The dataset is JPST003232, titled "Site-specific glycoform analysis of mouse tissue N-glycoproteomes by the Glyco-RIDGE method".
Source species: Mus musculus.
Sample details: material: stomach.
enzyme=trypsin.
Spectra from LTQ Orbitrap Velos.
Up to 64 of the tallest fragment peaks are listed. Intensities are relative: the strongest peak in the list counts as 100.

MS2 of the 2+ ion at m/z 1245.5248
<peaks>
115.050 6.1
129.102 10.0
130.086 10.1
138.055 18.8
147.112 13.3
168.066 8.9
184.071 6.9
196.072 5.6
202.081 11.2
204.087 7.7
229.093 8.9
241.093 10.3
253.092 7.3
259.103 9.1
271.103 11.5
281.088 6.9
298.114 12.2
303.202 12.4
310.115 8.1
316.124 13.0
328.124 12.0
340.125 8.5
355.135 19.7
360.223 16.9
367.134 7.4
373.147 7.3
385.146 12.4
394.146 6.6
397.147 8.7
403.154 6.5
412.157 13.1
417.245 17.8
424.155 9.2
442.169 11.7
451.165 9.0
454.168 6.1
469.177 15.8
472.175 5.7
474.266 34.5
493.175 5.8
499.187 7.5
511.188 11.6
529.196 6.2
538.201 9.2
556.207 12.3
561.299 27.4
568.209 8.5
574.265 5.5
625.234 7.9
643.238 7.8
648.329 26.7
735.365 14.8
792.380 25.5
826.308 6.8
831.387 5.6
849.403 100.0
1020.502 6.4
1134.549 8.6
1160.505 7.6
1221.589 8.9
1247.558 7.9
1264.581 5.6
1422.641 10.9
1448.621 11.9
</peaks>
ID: GGSGGGGGSSGGSYGGSSGGGRGGSSSGGGGVK picked at isotope +1 (confidence 0.90)
Mods: none
Monoisotopic mass: 2488.0559 Da
Intensity explained: 60%
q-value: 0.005
Species: Mus musculus
Precursor neutral mass: 2489.035 Da (M+1 peak)
Peaks accounted for: y1 at 147.112, y3 at 303.202, y4 at 360.223, y5 at 417.245, y6 at 474.266, y7 at 561.299, y8 at 648.329, y9 at 735.365, y10 at 792.380, y11 at 849.403, b2 at 115.050, b3 at 202.081, b4 at 259.103, b5 at 316.124, b6 at 373.147, y1-H2O at 129.102, y1-NH3 at 130.086, y11-H2O at 831.387, b3-H2O at 184.071, b4-H2O at 241.093, b5-H2O at 298.114, b6-H2O at 355.135, b7-H2O at 412.157, b8-H2O at 469.177, b9-H2O at 556.207, b10-H2O at 643.238, internal GGGG at 229.093